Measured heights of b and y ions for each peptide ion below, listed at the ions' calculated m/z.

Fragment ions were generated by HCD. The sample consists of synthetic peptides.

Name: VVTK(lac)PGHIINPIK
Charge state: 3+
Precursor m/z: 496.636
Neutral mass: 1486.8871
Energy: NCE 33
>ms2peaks
147.113:20 y1
199.144:22 b2
260.197:4 y2
357.250:19 y3
417.763:13 y7^2
446.274:6 y8^2
471.293:14 y4
494.801:52 y9^2
584.377:14 y5
594.859:13 y10^2
645.382:11 y11^2
694.917:4 y12^2
697.461:14 y6
834.520:7 y7
891.541:7 y8
988.594:100 y9
1188.710:1 y10

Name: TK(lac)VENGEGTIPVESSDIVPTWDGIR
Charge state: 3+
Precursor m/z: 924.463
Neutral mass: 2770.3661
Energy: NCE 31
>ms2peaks
175.119:8 y1
201.123:3 b3^2
288.203:1 y2
302.171:14 b2
322.666:1 b5^2
323.669:1 y5^2
345.224:31 y3
351.177:1 b6^2
374.193:1 y6^2
401.239:9 b3
415.698:2 b7^2
422.719:16 y7^2
444.209:2 b8^2
460.251:5 y4
472.253:5 y8^2
494.733:1 b9^2
530.282:8 b4
586.309:1 y10^2
599.801:1 b11^2
644.325:4 b5
646.331:7 y5
649.335:1 b12^2
701.346:5 b6
713.857:1 b13^2
747.378:7 y6
757.373:1 b14^2
787.396:1 y14^2
830.389:6 b7
835.923:4 y15^2
844.431:100 y7
858.402:1 b16^2
887.411:3 b8
892.465:1 y16^2
942.989:1 y17^2
943.500:30 y8
964.478:1 b18^2
988.458:6 b9
1056.584:11 y9
1063.529:1 b20^2
1101.542:8 b10
1156.568:1 b21^2
1171.611:8 y10
1198.595:1 b11
1258.643:6 y11
1297.663:1 b12
1345.675:8 y12
1426.706:1 b13
1474.717:7 y13
1513.738:1 b14
1573.786:1 y14
1670.838:6 y15
1715.797:1 b16

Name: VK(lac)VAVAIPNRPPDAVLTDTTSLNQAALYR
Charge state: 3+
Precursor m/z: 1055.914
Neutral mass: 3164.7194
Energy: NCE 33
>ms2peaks
175.119:21 y1
300.192:95 b2
338.182:5 y2
399.260:46 b3
451.266:7 y3
470.297:39 b4
522.303:5 y4
569.366:13 b5
593.341:8 y5
640.403:17 b6
721.399:6 y6
753.487:6 b7
835.442:11 y7
948.526:9 y8
1023.529:8 y19^2
1035.558:17 y9
1101.579:4 y20^2
1120.684:4 b10
1136.606:13 y10
1207.127:100 y22^2
1237.654:35 y11
1263.669:32 y23^2
1299.188:65 y24^2
1348.722:32 y25^2
1352.680:10 y12
1384.240:47 y26^2
1433.775:58 y27^2
1453.728:15 y13
1566.812:7 y14
1665.881:3 y15
1736.918:17 y16

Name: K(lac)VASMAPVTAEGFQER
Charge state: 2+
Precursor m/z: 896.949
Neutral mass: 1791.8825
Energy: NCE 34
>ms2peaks
175.119:14 y1
300.192:17 b2
371.229:18 b3
432.220:2 y3
458.261:5 b4
589.301:2 b5
636.310:17 y5
660.339:2 b6
765.353:4 y6
836.390:8 y7
937.437:12 y8
1036.506:5 y9
1133.559:100 y10
1204.596:38 y11
1335.636:16 y12
1422.668:22 y13
1493.705:38 y14
1592.774:3 y15

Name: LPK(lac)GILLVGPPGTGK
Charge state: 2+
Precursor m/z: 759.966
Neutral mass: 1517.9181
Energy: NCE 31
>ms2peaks
147.113:35 y1
204.134:14 y2
211.144:24 b2
305.182:5 y3
362.203:10 y4
411.260:55 b3
453.805:2 b8^2
459.256:23 y5
468.282:51 b4
526.329:1 y11^2
556.309:52 y6
581.366:22 b5
613.330:100 y7
654.898:1 y13^2
694.450:36 b6
703.424:53 y14^2
712.399:24 y8
807.534:4 b7
825.483:27 y9
906.602:16 b8
938.567:18 y10
963.624:7 b9
1051.651:5 y11
1108.672:46 y12
1308.789:11 y13

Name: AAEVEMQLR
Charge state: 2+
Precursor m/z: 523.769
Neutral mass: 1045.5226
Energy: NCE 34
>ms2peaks
143.081:48 b2
175.119:42 y1
272.124:29 b3
274.155:1 y4^2
288.203:14 y2
371.193:5 b4
416.262:20 y3
547.302:50 y4
676.345:100 y5
775.413:65 y6
904.456:43 y7
975.493:6 y8

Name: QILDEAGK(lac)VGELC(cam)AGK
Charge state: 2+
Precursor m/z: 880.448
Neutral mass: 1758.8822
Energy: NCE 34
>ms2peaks
147.113:39 y1
204.134:9 y2
242.150:100 b2
275.171:7 y3

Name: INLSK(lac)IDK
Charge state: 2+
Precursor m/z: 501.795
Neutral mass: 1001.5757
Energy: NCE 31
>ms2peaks
147.113:36 y1
228.134:63 b2
262.140:21 y2
341.218:8 b3
375.224:20 y3
388.232:6 y6^2
428.250:1 b4
575.340:19 y4
628.366:3 b5
662.372:33 y5
741.451:2 b6
775.456:100 y6
856.477:2 b7
889.499:73 y7

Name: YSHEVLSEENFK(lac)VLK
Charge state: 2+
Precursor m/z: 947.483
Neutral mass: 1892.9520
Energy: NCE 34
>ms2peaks
147.113:35 y1
251.103:6 b2
260.197:26 y2
359.265:18 y3
388.162:58 b3
517.204:100 b4
559.381:25 y4
616.273:56 b5
668.296:6 b11^2
706.450:13 y5
729.357:31 b6
816.389:11 b7
820.493:13 y6
822.436:11 y13^2
945.431:9 b8
949.535:17 y7
1074.474:6 b9
1078.578:22 y8
1165.610:63 y9
1188.517:15 b10
1278.694:77 y10
1335.585:18 b11
1377.762:45 y11
1506.805:24 y12
1634.770:8 b13

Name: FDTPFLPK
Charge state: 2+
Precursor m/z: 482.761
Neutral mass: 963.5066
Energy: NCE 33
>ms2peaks
147.113:24 y1
244.166:100 y2
263.103:43 b2
301.189:11 y5^2
357.250:13 y3
364.150:3 b3
461.203:8 b4
504.318:8 y4
601.371:22 y5
702.419:20 y6
817.445:14 y7

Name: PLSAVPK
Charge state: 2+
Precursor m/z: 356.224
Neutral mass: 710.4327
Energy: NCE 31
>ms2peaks
147.113:13 y1
211.144:29 b2
244.166:54 y2
298.176:1 b3
307.697:1 y6^2
343.234:1 y3
414.271:1 y4
468.282:8 b5
501.303:100 y5
565.334:2 b6
614.387:80 y6